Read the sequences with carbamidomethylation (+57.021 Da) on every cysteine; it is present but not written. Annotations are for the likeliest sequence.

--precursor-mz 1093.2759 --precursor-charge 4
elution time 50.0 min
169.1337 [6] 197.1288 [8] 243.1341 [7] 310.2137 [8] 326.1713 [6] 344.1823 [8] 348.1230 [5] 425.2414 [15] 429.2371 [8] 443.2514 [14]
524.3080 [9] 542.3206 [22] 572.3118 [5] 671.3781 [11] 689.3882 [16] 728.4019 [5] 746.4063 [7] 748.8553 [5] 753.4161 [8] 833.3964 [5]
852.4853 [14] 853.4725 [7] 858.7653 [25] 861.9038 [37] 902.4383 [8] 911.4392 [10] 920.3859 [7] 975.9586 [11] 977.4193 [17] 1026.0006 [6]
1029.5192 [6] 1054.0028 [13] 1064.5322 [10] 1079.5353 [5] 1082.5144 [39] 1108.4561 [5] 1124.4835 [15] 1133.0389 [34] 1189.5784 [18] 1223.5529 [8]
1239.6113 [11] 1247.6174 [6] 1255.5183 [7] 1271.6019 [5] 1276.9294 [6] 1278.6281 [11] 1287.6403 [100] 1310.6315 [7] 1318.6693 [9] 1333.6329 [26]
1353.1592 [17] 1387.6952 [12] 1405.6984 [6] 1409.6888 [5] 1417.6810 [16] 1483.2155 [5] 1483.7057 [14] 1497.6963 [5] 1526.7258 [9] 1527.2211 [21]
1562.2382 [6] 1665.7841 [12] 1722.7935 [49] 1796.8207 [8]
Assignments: y8 at 1064.5322, y11 +PGD at 1333.6329, y12++ +Y at 748.8553, y14 +PE at 1722.7935, y14++ at 861.9038, y15++ +V at 911.4392, y16++ +E at 975.9586, y18++ +GV at 1054.0028, y19++ +G at 1082.5144, y20++ +T at 1133.0389, y21++ +L at 1189.5784, y23++ +PV at 1287.6403, y23+++ at 858.7653, y24++ +M at 1353.1592, y24+++ at 902.4383, y25++ +E at 1417.6810, y26++ +M at 1483.2155, y27++ +S at 1526.7258, y28++ +A at 1562.2382, y35+++ at 1276.9294, b2 +IE at 243.1341, b3 +T at 344.1823, b4 +V at 443.2514, b5 +V at 542.3206, b6 +F at 689.3882, b7 +G at 746.4063, b10 +PAD at 1029.5192, b13 +FAA at 1318.6693, b14 +S at 1405.6984, b16 +ME at 1665.7841, b17 +M at 1796.8207, y23-H2O++ at 1278.6281, b3-H2O at 326.1713, b4-H2O at 425.2414, b5-H2O at 524.3080, b6-H2O at 671.3781, b7-H2O at 728.4019, b14-H2O at 1387.6952, int PV-CO at 169.1337, int PV at 197.1288, int PVL at 310.2137, int SME at 348.1230, int ETVV at 429.2371, y26++ iso1 at 1483.7057, y27++ iso1 at 1527.2211
Proposed sequence: IETVVFGPADFAASMEMPVLTGGVEVPEYPGDHFHYVFSK
Posterior probability: 0.99
Elemental formula: C203H293N45O59S2
Theoretical neutral mass: 4369.0752 Da
Bonds covered: 23 of 39
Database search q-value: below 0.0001
Protein: Malyl-CoA lyase (mcl1, A0A0D8FWP4)

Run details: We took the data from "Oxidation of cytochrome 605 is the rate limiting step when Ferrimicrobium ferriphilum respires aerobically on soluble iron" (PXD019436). The sample analysed here came from Ferrimicrobium acidiphilum DSM 19497. The sample: strain: DSM 19497; material: cells. The digestion used trypsin. MS/MS on Orbitrap Fusion, fragmentation by HCD.